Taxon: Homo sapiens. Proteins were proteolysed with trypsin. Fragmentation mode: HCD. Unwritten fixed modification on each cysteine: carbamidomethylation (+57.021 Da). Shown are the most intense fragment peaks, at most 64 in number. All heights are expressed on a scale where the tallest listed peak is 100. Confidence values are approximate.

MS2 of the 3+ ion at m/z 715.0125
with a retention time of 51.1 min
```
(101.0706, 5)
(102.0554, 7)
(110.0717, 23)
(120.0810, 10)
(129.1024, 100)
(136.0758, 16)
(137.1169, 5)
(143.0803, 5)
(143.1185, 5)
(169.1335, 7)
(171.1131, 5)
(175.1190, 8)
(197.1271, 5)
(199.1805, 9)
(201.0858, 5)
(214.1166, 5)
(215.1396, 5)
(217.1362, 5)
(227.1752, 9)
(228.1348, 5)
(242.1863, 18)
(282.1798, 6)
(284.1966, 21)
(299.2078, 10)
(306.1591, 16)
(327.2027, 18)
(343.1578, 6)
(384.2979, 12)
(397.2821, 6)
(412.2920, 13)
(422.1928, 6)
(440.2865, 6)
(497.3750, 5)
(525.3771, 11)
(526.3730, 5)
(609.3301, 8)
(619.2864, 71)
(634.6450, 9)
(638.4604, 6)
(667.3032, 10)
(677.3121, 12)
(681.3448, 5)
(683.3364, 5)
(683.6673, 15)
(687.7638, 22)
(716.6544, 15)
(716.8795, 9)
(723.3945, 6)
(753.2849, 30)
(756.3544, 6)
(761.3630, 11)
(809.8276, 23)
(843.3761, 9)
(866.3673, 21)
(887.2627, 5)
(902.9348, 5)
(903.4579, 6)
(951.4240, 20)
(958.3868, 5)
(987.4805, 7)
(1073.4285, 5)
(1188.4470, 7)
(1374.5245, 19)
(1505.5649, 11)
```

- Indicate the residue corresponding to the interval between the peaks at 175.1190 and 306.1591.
  For a gap of 131.0401, the match is methionine (M), with residue mass 131.0405.

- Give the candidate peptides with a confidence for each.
  LKGIIIMGEDDDSHPSEMR
Posterior probability: 99%

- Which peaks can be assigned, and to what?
  102.0554 immonium E
110.0717 immonium H
143.1185 internal-GI-CO
171.1131 internal-GI
175.1190 y1
199.1805 internal-II-CO
227.1752 internal-II
242.1863 b2
282.1798 b3-NH3
284.1966 internal-GII
299.2078 b3
306.1591 y2
384.2979 a4
397.2821 internal-GIII
412.2920 b4
422.1928 y7^2+
525.3771 b5
619.2864 y5
638.4604 b6
677.3121 y18^3+
687.7638 y12^2+
753.2849 y13^2+
809.8276 y14^2+
843.3761 y7
866.3673 y15^2+
951.4240 y17^2+
1073.4285 y9
1374.5245 y12
1505.5649 y13